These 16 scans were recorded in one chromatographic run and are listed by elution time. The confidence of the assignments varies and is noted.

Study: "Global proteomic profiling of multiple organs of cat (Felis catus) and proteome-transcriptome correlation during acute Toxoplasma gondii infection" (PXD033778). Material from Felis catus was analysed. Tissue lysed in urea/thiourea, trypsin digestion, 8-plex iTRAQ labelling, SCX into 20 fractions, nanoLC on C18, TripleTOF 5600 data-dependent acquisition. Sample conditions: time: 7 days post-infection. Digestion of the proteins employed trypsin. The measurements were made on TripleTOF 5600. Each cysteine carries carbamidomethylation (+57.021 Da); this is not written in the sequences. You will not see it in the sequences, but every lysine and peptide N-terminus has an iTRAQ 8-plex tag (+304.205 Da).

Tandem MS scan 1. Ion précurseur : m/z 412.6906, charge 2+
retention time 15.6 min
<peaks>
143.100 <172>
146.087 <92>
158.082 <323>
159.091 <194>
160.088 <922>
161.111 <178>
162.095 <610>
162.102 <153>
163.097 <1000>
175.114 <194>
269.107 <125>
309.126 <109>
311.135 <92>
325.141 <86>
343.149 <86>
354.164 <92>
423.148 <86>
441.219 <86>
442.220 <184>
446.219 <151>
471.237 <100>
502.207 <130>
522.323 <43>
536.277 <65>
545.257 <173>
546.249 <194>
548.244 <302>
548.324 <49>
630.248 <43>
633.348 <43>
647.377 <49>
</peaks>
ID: no confident match
Observed mass: 823.367 Da

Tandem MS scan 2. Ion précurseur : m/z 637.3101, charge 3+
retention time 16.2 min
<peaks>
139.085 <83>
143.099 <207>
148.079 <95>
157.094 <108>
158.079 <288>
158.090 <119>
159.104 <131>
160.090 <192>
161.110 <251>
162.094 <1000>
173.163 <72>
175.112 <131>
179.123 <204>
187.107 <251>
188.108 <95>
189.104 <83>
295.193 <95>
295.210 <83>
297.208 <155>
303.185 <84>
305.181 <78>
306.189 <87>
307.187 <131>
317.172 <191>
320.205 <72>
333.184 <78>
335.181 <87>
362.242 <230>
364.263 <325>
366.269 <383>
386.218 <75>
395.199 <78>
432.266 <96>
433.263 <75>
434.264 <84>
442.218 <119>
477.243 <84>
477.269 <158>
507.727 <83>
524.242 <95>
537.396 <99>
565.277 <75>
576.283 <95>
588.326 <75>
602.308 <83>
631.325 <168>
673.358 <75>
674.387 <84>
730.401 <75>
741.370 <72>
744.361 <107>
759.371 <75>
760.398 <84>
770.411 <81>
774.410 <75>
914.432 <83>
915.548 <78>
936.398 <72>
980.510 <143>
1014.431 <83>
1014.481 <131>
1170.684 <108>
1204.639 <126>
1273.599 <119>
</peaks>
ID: unidentified
Observed mass: 1908.908 Da

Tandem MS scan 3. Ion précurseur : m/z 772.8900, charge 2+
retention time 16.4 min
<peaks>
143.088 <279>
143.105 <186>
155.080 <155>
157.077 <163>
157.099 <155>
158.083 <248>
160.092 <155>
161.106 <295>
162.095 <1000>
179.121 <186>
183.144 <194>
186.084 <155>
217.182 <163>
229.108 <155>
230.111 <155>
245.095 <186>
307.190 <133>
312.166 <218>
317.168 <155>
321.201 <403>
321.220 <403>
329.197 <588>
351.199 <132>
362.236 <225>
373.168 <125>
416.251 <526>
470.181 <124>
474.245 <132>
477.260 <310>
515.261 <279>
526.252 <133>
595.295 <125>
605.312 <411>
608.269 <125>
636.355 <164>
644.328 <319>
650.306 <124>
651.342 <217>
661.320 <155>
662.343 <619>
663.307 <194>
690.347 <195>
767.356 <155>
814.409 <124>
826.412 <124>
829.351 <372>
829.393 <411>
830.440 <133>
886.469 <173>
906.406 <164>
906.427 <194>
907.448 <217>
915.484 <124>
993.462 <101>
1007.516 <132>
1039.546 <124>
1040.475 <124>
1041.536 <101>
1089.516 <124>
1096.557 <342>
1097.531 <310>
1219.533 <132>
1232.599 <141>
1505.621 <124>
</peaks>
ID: unassigned
Observed mass: 1543.765 Da

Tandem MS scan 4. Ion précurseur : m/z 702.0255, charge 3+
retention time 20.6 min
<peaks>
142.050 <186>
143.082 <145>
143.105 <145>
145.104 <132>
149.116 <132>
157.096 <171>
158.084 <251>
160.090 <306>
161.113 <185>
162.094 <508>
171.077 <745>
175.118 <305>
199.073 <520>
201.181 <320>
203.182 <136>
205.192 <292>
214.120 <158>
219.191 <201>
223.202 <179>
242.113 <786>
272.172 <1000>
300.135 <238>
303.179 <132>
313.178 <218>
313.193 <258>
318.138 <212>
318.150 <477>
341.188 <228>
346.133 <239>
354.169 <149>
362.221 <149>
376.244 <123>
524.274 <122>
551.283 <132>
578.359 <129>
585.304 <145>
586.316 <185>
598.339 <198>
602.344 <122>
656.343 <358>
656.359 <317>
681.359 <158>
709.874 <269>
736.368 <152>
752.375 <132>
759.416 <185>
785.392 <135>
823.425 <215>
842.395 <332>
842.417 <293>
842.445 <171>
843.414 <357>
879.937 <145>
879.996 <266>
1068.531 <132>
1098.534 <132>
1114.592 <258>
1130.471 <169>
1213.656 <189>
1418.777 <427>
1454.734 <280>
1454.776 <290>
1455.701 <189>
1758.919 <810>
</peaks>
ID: unknown
Observed mass: 2103.055 Da

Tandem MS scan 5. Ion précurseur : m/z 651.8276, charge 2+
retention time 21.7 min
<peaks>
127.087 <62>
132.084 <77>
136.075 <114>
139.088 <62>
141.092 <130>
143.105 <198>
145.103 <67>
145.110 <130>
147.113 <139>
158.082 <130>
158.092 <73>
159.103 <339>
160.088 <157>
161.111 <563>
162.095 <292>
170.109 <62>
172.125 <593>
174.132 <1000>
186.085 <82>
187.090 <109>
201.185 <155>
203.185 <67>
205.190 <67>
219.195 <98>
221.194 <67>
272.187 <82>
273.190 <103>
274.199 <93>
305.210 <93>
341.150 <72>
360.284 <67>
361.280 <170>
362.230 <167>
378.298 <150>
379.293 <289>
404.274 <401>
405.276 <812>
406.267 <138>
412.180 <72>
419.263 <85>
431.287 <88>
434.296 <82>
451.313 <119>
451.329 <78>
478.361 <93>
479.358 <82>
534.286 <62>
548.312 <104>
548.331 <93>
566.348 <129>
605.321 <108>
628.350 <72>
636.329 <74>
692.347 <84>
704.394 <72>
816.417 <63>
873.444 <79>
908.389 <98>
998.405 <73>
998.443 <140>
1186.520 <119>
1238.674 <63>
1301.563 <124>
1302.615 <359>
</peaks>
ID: no confident match
Observed mass: 1301.641 Da

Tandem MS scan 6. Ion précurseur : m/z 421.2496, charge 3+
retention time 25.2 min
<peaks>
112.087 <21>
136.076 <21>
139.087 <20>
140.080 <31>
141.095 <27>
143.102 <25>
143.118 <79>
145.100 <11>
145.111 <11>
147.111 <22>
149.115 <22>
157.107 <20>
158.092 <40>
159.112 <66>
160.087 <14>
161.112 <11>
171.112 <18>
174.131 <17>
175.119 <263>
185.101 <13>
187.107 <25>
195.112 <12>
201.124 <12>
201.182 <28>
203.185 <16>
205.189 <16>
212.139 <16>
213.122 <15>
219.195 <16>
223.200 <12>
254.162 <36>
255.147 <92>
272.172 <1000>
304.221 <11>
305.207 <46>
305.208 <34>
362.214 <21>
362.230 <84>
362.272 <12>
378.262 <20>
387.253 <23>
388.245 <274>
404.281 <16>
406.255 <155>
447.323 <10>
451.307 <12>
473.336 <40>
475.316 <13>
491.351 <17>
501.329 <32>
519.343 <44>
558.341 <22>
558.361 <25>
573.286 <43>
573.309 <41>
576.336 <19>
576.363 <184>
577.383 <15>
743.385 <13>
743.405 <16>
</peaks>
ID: not identified
Observed mass: 1260.727 Da

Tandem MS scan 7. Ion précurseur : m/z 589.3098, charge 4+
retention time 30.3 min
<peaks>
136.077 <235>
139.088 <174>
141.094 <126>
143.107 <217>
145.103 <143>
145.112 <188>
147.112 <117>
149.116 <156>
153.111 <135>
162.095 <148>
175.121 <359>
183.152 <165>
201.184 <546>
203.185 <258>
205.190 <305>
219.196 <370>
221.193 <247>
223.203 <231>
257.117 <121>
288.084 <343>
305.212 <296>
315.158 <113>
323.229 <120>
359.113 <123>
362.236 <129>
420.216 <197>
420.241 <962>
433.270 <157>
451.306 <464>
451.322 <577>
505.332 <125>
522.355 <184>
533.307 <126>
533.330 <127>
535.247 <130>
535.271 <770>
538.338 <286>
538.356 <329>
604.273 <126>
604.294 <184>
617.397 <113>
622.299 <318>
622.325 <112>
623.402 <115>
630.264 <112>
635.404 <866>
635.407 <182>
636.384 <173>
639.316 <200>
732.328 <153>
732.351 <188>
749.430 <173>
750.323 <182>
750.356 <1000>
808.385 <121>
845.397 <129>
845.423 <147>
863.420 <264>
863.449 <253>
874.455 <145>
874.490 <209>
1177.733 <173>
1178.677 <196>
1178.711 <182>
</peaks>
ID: unidentified
Observed mass: 2353.210 Da

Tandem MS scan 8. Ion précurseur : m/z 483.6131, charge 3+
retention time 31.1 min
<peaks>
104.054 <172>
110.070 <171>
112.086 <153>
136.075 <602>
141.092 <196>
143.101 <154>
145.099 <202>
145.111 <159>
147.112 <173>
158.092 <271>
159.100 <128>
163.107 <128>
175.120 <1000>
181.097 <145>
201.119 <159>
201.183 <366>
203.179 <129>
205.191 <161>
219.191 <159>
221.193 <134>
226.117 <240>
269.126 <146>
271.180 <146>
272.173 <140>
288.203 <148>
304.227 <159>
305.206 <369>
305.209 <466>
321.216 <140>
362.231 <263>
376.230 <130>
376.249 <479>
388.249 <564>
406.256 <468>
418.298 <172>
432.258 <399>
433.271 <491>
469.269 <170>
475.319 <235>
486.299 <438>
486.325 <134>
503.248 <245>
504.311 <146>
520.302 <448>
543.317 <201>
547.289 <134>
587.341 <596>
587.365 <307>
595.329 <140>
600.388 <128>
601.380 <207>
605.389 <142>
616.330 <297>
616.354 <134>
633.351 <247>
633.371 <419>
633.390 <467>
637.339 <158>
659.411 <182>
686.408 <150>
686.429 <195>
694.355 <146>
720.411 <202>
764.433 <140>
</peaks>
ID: SAGLSLLAQER 70%
Observed mass: 1447.817 Da
Peaks accounted for: 175.120 y1; 503.248 y4; 616.330 y5; 520.302 b3; 633.390 b4; 720.411 b5; 158.092 y1-NH3; 605.389 a4; 112.086 R-NH3 immonium; 305.209 tag ion

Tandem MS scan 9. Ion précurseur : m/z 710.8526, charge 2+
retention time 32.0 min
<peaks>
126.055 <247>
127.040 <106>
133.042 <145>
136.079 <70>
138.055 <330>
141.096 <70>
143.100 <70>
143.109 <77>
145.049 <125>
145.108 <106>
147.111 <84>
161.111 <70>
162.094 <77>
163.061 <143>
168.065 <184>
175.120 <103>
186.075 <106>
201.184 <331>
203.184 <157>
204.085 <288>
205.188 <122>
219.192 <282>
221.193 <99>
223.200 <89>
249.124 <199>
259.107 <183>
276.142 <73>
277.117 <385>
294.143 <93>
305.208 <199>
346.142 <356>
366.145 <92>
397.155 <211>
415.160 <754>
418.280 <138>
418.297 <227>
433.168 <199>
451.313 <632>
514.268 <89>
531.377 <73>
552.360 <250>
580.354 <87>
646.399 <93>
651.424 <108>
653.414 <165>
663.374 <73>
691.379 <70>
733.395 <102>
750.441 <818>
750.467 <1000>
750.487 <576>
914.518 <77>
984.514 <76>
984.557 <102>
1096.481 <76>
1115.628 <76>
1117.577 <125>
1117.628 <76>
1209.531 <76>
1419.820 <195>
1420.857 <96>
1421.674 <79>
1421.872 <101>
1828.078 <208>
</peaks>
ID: unidentified
Observed mass: 1419.691 Da

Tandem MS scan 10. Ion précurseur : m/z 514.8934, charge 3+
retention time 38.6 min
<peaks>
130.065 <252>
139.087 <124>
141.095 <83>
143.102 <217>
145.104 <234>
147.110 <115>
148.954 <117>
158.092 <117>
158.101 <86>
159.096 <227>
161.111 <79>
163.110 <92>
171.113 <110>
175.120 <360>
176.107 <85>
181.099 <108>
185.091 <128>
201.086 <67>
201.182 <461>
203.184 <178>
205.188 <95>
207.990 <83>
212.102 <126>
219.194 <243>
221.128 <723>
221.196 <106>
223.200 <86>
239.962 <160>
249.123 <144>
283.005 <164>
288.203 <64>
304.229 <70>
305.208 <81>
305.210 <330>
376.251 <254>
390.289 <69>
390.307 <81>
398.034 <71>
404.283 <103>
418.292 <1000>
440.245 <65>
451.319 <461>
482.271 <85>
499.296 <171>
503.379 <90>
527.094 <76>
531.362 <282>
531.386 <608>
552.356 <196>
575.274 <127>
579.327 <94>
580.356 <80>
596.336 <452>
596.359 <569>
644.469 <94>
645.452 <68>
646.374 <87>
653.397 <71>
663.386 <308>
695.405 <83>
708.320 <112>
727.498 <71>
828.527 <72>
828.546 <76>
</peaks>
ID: no confident match
Observed mass: 1541.658 Da

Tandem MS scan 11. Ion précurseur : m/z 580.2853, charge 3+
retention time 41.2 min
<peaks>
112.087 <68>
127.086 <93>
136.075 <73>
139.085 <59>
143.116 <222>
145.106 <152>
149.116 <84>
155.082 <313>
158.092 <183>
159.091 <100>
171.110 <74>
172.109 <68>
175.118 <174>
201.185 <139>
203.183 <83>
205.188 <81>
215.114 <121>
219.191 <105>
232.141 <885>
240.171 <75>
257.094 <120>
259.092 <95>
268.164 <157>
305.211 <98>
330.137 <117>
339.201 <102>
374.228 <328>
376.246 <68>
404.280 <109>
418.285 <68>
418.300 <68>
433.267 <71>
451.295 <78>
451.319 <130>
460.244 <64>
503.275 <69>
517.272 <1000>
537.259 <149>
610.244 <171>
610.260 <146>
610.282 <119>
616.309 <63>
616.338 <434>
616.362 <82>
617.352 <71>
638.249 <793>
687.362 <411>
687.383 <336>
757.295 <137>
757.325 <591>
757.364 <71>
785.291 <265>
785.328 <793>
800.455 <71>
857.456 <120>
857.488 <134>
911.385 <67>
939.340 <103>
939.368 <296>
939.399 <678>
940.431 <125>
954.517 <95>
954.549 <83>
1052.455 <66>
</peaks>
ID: no peptide assigned
Observed mass: 1737.834 Da

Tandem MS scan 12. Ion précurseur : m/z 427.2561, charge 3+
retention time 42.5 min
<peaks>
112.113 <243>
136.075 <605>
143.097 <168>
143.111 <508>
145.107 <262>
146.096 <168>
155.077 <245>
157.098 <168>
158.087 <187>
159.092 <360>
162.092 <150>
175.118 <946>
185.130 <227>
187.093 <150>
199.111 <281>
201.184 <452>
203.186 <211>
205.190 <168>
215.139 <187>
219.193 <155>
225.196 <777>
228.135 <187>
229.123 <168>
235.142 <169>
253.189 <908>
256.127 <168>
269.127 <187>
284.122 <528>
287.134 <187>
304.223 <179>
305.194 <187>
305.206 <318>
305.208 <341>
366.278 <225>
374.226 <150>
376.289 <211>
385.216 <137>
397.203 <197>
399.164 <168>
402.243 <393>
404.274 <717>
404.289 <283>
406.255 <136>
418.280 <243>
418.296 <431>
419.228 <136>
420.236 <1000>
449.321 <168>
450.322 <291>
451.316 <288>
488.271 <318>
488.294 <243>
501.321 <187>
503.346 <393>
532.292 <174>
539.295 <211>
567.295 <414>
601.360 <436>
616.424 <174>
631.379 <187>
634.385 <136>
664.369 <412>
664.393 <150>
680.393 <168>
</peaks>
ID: not identified
Observed mass: 1278.746 Da

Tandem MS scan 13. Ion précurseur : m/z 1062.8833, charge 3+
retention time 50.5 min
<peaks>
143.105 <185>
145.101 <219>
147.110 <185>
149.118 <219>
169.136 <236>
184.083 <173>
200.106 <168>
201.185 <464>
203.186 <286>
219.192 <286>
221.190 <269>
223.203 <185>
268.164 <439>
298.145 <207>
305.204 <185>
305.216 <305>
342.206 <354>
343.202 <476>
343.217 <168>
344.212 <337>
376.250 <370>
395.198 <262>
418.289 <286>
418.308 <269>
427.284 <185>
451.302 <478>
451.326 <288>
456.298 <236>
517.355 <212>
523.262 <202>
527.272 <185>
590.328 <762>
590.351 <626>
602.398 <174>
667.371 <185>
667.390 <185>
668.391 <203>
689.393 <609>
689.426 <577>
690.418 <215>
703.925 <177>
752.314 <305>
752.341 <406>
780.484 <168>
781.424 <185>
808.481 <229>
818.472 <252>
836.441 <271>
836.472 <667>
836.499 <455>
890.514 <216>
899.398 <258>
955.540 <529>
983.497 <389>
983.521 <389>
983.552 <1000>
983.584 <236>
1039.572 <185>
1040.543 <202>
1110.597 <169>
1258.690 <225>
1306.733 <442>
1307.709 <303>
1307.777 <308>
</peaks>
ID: unassigned
Observed mass: 3185.628 Da

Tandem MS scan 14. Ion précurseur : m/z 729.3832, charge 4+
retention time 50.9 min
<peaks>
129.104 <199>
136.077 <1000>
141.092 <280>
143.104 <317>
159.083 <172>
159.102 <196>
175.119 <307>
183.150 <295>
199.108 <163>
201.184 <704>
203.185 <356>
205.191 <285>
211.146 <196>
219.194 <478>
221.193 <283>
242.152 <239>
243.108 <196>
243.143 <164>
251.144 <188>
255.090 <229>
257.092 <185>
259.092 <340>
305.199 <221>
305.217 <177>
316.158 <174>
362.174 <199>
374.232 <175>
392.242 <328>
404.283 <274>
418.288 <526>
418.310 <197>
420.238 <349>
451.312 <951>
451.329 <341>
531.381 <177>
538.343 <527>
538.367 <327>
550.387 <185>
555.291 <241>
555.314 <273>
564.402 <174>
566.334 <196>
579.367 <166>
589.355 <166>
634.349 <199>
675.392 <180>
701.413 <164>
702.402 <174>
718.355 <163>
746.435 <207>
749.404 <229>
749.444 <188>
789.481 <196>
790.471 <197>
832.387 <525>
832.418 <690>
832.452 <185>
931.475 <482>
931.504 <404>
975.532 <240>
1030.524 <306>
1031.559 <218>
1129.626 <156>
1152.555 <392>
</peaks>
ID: SYYNVVLQNILETENEYSK 90%
Elemental formula: C117[13C]14H204N30[15N]2O42 | Error: -6.3 ppm | From protein: Rho guanine nucleotide exchange factor 7 (ARHGEF7, A0ABI7WKF2) | Residues: 308-326 | Observed mass: 2913.504 Da
Peaks accounted for: 451.312 y1; 538.343 y2; 701.413 y3; 392.242 b1; 555.314 b2; 718.355 b3; 832.418 b4; 931.475 b5; 136.077 Y immonium

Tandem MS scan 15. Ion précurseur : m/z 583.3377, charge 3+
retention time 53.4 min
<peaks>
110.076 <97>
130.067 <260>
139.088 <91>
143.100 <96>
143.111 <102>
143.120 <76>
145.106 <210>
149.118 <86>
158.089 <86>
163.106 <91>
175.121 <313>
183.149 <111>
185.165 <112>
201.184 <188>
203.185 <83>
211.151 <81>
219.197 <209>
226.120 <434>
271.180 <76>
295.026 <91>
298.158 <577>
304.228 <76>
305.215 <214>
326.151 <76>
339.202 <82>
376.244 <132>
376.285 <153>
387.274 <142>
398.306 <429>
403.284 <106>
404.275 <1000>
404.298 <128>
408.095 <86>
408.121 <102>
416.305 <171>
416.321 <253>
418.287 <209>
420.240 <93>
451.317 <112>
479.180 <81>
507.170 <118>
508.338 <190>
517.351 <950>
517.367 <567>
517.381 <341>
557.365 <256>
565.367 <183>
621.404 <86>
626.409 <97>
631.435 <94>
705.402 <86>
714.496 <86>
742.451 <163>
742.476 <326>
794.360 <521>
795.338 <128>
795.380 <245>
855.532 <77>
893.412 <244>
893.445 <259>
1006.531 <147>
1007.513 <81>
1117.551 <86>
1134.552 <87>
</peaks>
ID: not identified
Observed mass: 1746.991 Da

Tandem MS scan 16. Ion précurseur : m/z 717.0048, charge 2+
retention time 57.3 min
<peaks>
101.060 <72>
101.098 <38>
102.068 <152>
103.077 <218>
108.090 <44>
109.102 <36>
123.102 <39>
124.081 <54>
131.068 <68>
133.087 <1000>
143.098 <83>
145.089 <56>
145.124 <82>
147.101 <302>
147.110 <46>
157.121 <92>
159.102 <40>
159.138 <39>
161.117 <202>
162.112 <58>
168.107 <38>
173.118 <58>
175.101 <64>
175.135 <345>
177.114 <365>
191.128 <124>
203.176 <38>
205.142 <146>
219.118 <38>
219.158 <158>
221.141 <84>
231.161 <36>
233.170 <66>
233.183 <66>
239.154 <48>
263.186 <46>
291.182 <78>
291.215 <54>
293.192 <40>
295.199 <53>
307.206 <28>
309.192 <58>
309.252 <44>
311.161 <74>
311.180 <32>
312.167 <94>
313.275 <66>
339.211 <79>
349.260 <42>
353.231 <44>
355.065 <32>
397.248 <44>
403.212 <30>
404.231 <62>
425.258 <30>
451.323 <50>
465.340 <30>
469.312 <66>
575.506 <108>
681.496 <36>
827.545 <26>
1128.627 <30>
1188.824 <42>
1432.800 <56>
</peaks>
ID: no confident match
Observed mass: 1431.995 Da